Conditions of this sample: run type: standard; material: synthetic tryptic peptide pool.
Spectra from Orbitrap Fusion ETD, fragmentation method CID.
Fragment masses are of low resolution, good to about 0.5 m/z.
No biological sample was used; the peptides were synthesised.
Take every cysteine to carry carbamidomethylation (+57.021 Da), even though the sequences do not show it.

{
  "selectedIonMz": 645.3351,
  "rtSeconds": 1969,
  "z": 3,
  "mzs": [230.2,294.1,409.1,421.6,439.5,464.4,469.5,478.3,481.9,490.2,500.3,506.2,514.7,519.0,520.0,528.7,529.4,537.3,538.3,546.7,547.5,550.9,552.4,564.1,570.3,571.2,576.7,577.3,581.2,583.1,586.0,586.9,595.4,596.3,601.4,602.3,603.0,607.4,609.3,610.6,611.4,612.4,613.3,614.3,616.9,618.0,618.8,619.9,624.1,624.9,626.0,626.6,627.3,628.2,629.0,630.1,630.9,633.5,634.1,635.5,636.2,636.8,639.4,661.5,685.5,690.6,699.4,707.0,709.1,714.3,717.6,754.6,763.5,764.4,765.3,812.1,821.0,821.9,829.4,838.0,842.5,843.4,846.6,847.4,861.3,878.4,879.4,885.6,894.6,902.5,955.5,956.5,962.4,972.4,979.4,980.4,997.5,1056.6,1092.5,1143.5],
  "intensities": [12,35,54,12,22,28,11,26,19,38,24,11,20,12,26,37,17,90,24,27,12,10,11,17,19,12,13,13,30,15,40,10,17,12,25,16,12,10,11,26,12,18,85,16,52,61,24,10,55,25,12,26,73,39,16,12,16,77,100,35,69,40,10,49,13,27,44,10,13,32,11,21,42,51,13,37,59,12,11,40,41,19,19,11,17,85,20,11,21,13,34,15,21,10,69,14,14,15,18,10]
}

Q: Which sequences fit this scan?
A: LKEEITQLTNNLQDM(ox)K, probability 0.99

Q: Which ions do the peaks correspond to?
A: 294.1 -> y2, 409.1 -> y3, 478.3 -> b8^2, 490.2 -> y8^2, 500.3 -> b4, 528.7 -> b9^2, 537.3 -> y4, 538.3 -> y4 M+1, 546.7 -> y9^2, 586.0 -> b10^2, 613.3 -> b5, 614.3 -> b5 M+1, 661.5 -> y11^2, 699.4 -> b12^2, 714.3 -> b6, 763.5 -> b13^2, 764.4 -> y6, 765.3 -> y6 M+1, 821.0 -> b14^2, 842.5 -> b7, 843.4 -> b7 M+1, 878.4 -> y7, 879.4 -> y7 M+1, 894.6 -> b15^2, 955.5 -> b8, 956.5 -> b8 M+1, 979.4 -> y8, 980.4 -> y8 M+1, 1056.6 -> b9, 1092.5 -> y9

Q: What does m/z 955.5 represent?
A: The m/z 955.5 peak is b8, meaning the first 8 residues (LKEEITQL), charge 1+.

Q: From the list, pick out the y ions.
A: y2, y3, y4, y6, y7, y8, y9 and y11.

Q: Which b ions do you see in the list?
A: b4, b5, b6, b7, b8, b9, b10, b12, b13, b14 and b15.